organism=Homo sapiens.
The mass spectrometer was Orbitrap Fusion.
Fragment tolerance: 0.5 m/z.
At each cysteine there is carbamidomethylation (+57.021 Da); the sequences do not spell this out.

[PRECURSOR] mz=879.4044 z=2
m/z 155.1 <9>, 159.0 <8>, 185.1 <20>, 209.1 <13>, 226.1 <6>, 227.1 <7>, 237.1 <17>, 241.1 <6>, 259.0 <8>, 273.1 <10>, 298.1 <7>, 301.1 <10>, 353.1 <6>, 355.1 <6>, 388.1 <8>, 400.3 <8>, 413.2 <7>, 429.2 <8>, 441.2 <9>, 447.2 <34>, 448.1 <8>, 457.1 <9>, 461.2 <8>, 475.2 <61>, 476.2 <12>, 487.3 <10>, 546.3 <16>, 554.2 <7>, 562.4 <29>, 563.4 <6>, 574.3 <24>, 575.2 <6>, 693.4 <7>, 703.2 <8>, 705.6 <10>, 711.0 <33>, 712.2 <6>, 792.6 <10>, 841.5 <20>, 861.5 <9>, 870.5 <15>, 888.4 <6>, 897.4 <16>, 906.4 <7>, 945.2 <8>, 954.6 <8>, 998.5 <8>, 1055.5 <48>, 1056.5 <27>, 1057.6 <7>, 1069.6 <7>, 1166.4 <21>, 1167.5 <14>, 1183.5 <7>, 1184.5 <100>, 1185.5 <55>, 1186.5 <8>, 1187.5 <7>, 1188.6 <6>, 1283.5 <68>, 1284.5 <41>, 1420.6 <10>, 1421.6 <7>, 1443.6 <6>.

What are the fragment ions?
185.1 (y1) | 298.1 (y2) | 447.2 (a4) | 457.1 (b4-H2O) | 461.2 (y3) | 475.2 (b4) | 476.2 (b4+i) | 546.3 (a5) | 562.4 (y4) | 563.4 (y4+i) | 574.3 (b5) | 575.2 (b5+i) | 703.2 (b6) | 711.0 (y12^2) | 792.6 (y13^2) | 861.5 (b8) | 870.5 (parent-H2O^2) | 897.4 (y7) | 998.5 (y8) | 1055.5 (y9) | 1056.5 (y9+i) | 1166.4 (y10-H2O) | 1184.5 (y10) | 1185.5 (y10+i) | 1283.5 (y11) | 1284.5 (y11+i) | 1420.6 (y12) | 1421.6 (y12+i) | 1443.6 (b13-NH3)

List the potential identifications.
SSYHVEGTGYDTYLR(+10)
Posterior probability: 99%

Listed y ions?
y1, y2, y3, y4, y7, y8, y9, y10, y11, y12 and y13.

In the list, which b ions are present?
b4, b5, b6 and b8.